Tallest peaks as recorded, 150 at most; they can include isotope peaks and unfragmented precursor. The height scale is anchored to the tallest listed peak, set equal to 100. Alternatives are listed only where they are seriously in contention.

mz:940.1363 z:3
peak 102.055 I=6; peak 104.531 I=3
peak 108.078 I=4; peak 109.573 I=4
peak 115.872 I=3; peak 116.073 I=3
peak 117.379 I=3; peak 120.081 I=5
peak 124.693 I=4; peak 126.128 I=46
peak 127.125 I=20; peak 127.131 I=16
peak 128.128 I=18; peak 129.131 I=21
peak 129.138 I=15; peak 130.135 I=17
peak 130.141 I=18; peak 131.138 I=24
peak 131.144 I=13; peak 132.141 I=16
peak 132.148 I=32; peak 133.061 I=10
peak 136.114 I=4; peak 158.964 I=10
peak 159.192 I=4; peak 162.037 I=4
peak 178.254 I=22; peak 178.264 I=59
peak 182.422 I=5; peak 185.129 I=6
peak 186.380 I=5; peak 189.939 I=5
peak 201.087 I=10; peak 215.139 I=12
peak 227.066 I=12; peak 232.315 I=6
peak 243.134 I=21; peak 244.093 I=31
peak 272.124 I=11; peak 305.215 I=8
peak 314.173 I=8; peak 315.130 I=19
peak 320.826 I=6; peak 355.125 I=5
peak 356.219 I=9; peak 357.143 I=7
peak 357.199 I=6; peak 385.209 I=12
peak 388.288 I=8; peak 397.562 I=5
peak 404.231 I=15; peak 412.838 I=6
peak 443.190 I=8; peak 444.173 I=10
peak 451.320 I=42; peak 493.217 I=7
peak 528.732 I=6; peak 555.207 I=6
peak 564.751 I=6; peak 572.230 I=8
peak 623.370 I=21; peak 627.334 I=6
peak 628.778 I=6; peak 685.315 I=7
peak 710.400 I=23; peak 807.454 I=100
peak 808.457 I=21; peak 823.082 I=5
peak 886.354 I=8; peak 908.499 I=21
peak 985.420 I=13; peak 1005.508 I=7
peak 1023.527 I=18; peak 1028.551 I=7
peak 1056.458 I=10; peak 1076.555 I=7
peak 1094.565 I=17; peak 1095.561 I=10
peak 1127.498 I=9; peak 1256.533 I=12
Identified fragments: 807.454 y5, 126.128 tag reporter, 451.320 y1, 132.148 tag reporter, 244.093 b2, 131.138 tag reporter, 710.400 y4, 623.370 y3, 908.499 y6, 243.134 int EI, 808.457 y5 isotope, 129.131 tag reporter, 127.125 tag reporter, 315.130 b3, 1023.527 y7, 128.128 tag reporter, 130.141 tag reporter, 130.135 tag reporter, 1094.565 y8, 132.141 tag reporter, 127.131 tag reporter, 404.231 y5++, 129.138 tag reporter, 985.420 b9, 131.144 tag reporter, 385.209 int AAEI, 227.066 b2-NH3, 1256.533 b12, 215.139 int EI-CO, 272.124 int AAE, 201.087 int AE, 1056.458 b10, 444.173 int AQED, 1095.561 y8 isotope, 1127.498 b11, 356.219 int EIL, 443.190 b4, 305.215 intact tag, 572.230 b5, 886.354 b8, 314.173 int AEI, 1005.508 y7-H2O, 1076.555 y8-H2O, 357.143 int PSGD, 102.055 immonium E, 185.129 int IA, 555.207 b5-NH3
Plausible peptides:
1. DQAQEDAQVAAEILEIADTPSGDK(tmtpro) (confidence 0.99)
PTMs: a TMTpro tag on K24
Calculated monoisotopic mass: 2817.3841 Da
Mass error: +1.1 ppm
Explained intensity: 76%
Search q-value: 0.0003
Source protein: Annexin A6 (Anxa6, P14824)
Residues: 517-540
Measured neutral mass: 2817.387 Da
Residues whose order the peaks leave open: D1-Q2, D6-Q8, I13-I16, G22-D23

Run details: Sampled organism(s): Mus musculus. Conditions of this sample: material: heart. Proteolysis was carried out with trypsin. Fragmentation by HCD; spectra measured on Orbitrap Fusion Lumos.